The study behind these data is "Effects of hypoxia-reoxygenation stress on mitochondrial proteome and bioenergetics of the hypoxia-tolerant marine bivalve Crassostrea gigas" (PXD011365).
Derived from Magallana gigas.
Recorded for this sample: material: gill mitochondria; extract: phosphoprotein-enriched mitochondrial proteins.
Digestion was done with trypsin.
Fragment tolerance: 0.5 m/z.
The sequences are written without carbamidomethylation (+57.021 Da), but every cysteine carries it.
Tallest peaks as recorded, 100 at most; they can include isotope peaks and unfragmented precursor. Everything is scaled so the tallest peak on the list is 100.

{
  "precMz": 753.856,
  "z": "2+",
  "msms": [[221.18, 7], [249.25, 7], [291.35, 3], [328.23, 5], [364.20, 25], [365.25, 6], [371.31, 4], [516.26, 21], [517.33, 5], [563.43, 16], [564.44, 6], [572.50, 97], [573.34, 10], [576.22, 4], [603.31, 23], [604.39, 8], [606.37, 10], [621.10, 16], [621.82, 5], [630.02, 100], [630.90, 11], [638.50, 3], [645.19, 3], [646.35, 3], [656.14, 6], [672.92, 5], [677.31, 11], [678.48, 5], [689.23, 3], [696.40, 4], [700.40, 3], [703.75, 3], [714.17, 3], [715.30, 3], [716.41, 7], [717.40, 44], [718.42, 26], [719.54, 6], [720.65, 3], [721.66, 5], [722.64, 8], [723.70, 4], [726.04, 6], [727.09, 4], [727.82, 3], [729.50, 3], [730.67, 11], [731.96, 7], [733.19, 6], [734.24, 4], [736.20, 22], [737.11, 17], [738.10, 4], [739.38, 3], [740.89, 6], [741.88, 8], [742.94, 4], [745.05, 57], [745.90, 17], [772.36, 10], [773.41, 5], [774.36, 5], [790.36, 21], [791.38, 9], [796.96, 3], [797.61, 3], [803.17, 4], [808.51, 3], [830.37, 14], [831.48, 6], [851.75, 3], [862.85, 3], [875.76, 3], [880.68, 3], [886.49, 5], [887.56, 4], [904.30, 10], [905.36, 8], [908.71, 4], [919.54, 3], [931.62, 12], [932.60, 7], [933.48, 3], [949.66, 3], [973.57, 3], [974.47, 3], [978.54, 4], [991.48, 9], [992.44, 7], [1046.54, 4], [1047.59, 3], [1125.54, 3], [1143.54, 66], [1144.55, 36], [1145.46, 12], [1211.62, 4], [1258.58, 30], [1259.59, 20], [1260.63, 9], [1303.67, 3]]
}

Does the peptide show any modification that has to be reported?
No, nothing to report.

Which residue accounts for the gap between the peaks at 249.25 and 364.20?
Measured gap 114.95 versus residue mass 115.03: a match to aspartate (D).

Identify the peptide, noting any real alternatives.
TFDPDTINSPQSGK
Confidence: 0.99

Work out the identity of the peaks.
a2 (221.18); b2 (249.25); b3 (364.20); b3+i (365.25); y5 (516.26); y5+i (517.33); y11-H2O²⁺ (563.43); y11²⁺ (572.50); b5 (576.22); y6 (603.31); y6+i (604.39); y12²⁺ (630.02); b6 (677.31); b6+i (678.48); y7-NH3 (700.40); y7 (717.40); y7+i (718.42); precursor-H2O²⁺ (745.05); b7-H2O (772.36); b7-H2O+i (773.41); b7 (790.36); b7+i (791.38); y8 (830.37); y8+i (831.48); b8-H2O (886.49); b8 (904.30); y9 (931.62); y9+i (932.60); b9 (991.48); b9+i (992.44); y10 (1046.54); y10+i (1047.59); y11-H2O (1125.54); y11 (1143.54); y11+i (1144.55); y12 (1258.58); y12+i (1259.59); b12 (1303.67)

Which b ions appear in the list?
b2, b3, b5, b6, b7, b8, b9 and b12.

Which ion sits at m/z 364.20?
m/z 364.20 is b3: the first 3 residues (TFD), charge 1+.

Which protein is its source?
Apoptosis-inducing factor 3 (CGI_10006300, K1QFI3), residues 96 to 109 (not unique: other genes encoding it, 3).

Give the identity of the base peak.
The ion y12²⁺ gives the peak at m/z 630.02; it corresponds to the last 12 residues (DPDTINSPQSGK), charge 2+.